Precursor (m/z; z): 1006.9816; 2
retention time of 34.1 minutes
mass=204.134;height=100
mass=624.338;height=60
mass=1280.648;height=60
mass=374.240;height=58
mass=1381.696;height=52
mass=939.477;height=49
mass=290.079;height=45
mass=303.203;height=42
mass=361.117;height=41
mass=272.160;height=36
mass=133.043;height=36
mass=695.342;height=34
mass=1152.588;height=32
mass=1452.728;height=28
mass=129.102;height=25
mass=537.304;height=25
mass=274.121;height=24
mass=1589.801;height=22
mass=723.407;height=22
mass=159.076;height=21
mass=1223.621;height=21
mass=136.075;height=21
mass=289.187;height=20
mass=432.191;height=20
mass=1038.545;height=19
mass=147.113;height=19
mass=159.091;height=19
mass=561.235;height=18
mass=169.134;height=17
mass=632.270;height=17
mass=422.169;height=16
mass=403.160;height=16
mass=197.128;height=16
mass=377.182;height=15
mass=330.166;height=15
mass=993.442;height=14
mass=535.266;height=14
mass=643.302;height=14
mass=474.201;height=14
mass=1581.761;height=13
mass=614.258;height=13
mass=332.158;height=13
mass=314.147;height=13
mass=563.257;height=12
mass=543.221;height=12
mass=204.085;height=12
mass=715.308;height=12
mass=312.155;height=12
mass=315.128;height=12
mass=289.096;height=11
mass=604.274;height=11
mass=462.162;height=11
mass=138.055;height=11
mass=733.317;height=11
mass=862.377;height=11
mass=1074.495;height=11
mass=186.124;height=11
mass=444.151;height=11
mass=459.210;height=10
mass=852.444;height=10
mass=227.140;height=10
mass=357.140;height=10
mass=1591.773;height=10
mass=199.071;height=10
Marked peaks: 147.113 is y1 +K; 204.134 is y2 +G; 303.203 is y3 +V; 374.240 is y4 +A; 537.304 is y5 +Y; 624.338 is y6 +S; 723.407 is y7 +V; 852.444 is y8 +E; 939.477 is y9 +S; 1038.545 is y10 +V; 1152.588 is y11 +N; 1223.621 is y12 +A; 1280.648 is y13 +G; 1381.696 is y14 +T; 1452.728 is y15 +A; 1581.761 is y16 +E; 159.076 is b2 +SA; 272.160 is b3 +L; 432.191 is b4 +C(+57.02); 561.235 is b5 +E; 632.270 is b6 +A; 733.317 is b7 +T; 1074.495 is b11; 129.102 is y1-H2O; 186.124 is y2-H2O; 543.221 is b5-H2O; 614.258 is b6-H2O; 715.308 is b7-H2O; 604.274 is a6; 274.121 is int LC(+57.02); 290.079 is int C(+57.02)E; 361.117 is int C(+57.02)EA; 462.162 is int C(+57.02)EAT; 474.201 is int ALC(+57.02)E; 133.043 is immonium C(cam); 136.075 is immonium Y
Putative peptide: SALC(+57.02)EATGANVSEVSYAVGK
How sure: 0.99
Precursor mass error: -1.7 ppm | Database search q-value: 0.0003 | Source protein: UDP-glucose 6-dehydrogenase 3 (UGD3, Q9LF33) | Observed mass: 2011.949 Da | Termini: one end was not made by the enzyme | Order not shown by the fragments: S1-A2

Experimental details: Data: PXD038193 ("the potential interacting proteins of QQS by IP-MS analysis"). Sample species: Arabidopsis thaliana. Sample conditions: material: anthers; time: flower stage 12-15; genotype: wild type; extract: anti-FLAG immunoprecipitation. The peptides result from digestion with trypsin. These are HCD spectra acquired on LTQ.